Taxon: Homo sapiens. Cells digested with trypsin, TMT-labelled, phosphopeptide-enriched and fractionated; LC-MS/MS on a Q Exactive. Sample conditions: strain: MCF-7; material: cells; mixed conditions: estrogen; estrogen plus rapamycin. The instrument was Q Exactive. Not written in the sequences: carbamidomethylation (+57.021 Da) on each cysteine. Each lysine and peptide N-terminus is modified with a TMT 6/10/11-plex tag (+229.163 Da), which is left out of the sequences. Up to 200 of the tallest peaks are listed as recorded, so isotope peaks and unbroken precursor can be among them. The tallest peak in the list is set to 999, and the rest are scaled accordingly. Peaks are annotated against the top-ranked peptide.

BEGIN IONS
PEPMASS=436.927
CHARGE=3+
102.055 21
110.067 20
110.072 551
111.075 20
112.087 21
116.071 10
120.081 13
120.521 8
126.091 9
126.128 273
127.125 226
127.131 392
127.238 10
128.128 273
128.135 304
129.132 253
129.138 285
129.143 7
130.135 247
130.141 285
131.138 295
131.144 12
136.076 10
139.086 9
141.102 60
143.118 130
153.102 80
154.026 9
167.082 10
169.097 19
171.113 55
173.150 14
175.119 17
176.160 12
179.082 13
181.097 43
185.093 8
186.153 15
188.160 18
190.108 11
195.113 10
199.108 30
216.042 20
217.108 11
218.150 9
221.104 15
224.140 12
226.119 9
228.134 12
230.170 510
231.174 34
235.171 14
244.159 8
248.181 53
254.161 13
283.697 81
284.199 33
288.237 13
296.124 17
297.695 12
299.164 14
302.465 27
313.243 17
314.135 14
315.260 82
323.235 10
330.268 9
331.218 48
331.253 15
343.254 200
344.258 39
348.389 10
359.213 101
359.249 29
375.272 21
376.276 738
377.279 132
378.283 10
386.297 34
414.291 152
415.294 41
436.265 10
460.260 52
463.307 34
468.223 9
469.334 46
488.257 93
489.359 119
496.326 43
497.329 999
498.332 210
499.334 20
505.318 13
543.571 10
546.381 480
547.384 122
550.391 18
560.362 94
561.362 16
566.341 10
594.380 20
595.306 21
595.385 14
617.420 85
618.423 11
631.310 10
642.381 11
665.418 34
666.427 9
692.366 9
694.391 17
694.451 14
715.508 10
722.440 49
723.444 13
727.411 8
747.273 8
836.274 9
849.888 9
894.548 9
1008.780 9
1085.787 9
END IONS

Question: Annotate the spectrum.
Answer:
mz,ion
497.33,b_3-98
376.28,y_1
230.17,tag ion
546.38,y_3
127.13,tag reporter
128.14,tag reporter
131.14,tag reporter
129.14,tag reporter
130.14,tag reporter
126.13,tag reporter
128.13,tag reporter
129.13,tag reporter
130.14,tag reporter
127.13,tag reporter
498.33,b_3-98+i
343.25,b_1
414.29,b_2
377.28,y_1+i
143.12,int(GL-28)
547.38,y_3+i
489.36,y_2
617.42,y_4
315.26,a_1
141.10,int(PA-28)
171.11,int(GL)
722.44,b_6-98
415.29,b_2+i
344.26,b_1+i
386.30,a_2
231.17,tag ion+i
665.42,b_5-98
359.25,y_1-17
595.31,b_3
594.38,b_4-98
499.33,b_3-98+2i
169.10,int(PA)
595.39,b_4-98+i
299.16,y_6^3
723.44,b_6-98+i
131.14,tag reporter
618.42,y_4+i
378.28,y_1+2i
226.12,int(PAG)
666.43,b_5-98+i
129.14,tag reporter

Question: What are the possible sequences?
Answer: LAT[+79.9663]PAGLK [secure, 99%]